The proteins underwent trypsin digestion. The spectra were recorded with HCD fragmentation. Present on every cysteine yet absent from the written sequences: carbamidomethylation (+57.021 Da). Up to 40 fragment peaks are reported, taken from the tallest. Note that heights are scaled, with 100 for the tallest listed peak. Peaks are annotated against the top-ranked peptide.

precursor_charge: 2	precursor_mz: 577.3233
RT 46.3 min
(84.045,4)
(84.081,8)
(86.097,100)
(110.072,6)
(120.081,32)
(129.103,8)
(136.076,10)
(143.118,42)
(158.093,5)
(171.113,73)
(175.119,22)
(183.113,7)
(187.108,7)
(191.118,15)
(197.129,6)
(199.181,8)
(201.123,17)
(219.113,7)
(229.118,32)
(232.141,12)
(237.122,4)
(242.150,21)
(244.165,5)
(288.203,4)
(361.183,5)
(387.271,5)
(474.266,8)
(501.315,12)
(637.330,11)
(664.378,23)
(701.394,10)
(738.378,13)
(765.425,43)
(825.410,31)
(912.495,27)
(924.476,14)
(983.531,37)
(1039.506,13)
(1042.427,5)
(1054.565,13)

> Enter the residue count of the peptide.
10 residues.

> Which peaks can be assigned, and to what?
y1+ at 175.12, y2+ at 288.20, y3+ at 387.27, y4+ at 501.32, y5+ at 664.38, y6+ at 765.43, y7+ at 912.50, y8+ at 983.53, y9+ at 1054.57, b2+ at 171.11, b3+ at 242.15, y1-NH3+ at 158.09, a2+ at 143.12, int(AF-CO) at 191.12, int(AF) at 219.11, imm. L/I at 86.10, imm. F at 120.08, imm. Y at 136.08

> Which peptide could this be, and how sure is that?
VAAFTYNVLR - 0.99

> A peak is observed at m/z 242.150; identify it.
The m/z 242.150 peak is b3+, meaning the first 3 residues (VAA), charge 1+.